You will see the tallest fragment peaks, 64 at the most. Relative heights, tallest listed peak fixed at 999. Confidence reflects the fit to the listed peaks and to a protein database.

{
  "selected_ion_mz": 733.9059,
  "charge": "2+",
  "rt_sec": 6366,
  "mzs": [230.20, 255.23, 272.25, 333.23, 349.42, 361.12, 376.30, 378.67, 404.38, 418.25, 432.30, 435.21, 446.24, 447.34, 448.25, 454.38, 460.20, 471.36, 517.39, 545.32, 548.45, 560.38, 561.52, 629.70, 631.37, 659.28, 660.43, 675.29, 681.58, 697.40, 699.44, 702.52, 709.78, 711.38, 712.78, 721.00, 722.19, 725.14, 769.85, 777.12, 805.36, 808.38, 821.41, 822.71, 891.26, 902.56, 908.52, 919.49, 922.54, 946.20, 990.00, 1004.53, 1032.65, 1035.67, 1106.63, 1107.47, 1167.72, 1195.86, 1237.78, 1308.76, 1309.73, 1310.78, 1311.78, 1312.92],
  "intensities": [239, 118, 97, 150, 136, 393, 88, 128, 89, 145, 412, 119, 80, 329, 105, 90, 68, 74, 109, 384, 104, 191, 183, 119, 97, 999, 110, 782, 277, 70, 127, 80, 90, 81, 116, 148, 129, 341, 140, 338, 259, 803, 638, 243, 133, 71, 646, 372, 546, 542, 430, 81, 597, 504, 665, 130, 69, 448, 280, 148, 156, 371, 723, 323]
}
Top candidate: [TMT6plex]-MALNPYLYPR
Probability correct: 99%
Modified residues: a TMT 6/10/11-plex tag on the N-terminus; Molecular formula: C66[13C]4H108N15[15N]O16S; Bonds covered: 8 of 9; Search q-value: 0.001; Source protein: phosphoenolpyruvate carboxykinase (GTP) (PAPYR_1883, A0ABQ8UUK3); Residues: 88-97; Taxon: Paratrimastix pyriformis
Fragment annotation: 255.23 = y2-NH3+ | 272.25 = y2+ | 333.23 = a1+ | 361.12 = b1+ | 404.38 = a2+ | 418.25 = y3-NH3+ | 432.30 = b2+ | 435.21 = y3+ | 517.39 = a3+ | 545.32 = b3+ | 548.45 = y4+ | 631.37 = a4+ | 659.28 = b4+ | 660.43 = b4+ M+1 | 711.38 = y5+ | 725.14 = precursor-H2O++ | 808.38 = y6+ | 902.56 = b6-NH3+ | 919.49 = b6+ | 922.54 = y7+ | 1032.65 = b7+ | 1035.67 = y8+ | 1106.63 = y9+ | 1107.47 = y9+ M+1 | 1167.72 = a8+

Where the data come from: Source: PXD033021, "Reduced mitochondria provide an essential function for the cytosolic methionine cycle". The sample originates from Paratrimastix pyriformis. For digestion, trypsin was used. Instrument: Orbitrap Fusion (fragmentation by CID). Expect fragment mass errors of up to 0.5 m/z.